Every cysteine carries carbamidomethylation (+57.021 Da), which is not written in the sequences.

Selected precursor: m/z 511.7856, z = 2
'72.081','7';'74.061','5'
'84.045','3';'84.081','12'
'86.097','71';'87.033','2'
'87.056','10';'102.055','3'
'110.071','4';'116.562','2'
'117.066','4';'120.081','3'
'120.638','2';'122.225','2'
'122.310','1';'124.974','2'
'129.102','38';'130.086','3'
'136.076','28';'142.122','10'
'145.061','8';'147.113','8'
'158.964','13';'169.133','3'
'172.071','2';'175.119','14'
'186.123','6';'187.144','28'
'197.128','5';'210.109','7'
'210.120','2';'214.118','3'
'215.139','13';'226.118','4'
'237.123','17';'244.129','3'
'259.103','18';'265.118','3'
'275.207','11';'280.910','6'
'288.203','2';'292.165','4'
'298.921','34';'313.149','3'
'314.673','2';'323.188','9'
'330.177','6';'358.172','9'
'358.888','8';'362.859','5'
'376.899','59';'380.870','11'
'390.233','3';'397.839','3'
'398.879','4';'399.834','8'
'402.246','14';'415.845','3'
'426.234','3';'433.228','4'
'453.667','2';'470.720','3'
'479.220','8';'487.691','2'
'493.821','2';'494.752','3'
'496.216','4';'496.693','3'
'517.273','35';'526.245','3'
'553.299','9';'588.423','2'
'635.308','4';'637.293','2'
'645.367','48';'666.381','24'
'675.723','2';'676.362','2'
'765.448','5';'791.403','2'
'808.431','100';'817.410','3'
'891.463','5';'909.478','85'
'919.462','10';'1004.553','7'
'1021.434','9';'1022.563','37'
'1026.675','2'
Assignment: ITYKDNLR, near certain
PTMs: none
Monoisotopic mass: 1021.5556 Da
Precursor mass error: +1.0 ppm
Share of listed intensity explained: 56%
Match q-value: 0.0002
Explained peaks: 175.119 -> y1, 288.203 -> y2, 402.246 -> y3, 517.273 -> y4, 645.367 -> y5, 323.188 -> y5 2+, 808.431 -> y6, 909.478 -> y7, 215.139 -> b2, 314.673 -> y5-NH3 2+, 791.403 -> y6-NH3, 891.463 -> y7-H2O, 197.128 -> b2-H2O, 187.144 -> a2, 1022.563 -> precursor, 237.123 -> TY-CO internal, 244.129 -> KD internal, 265.118 -> TY internal, 292.165 -> YK internal, 358.172 -> KDN internal, 74.061 -> immonium T, 84.081 -> immonium K-NH3, 86.097 -> immonium L/I, 87.056 -> immonium N, 136.076 -> immonium Y

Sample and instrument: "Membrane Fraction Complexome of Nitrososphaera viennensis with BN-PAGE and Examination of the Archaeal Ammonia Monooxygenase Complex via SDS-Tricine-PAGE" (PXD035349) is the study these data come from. The biological material was derived from Nitrososphaera viennensis EN76. Conditions of this sample: strain: EN76; material: membrane fraction; medium: freshwater medium with ammonium chloride and pyruvate; setting: continuous bioreactor culture; extract: n-dodecyl-beta-D-maltoside solubilised membrane proteins, gel bands. Protease used: trypsin. Instrument used: Q Exactive HF. Fragment m/z values are singly charged equivalents where a charge could be assigned, and as recorded otherwise.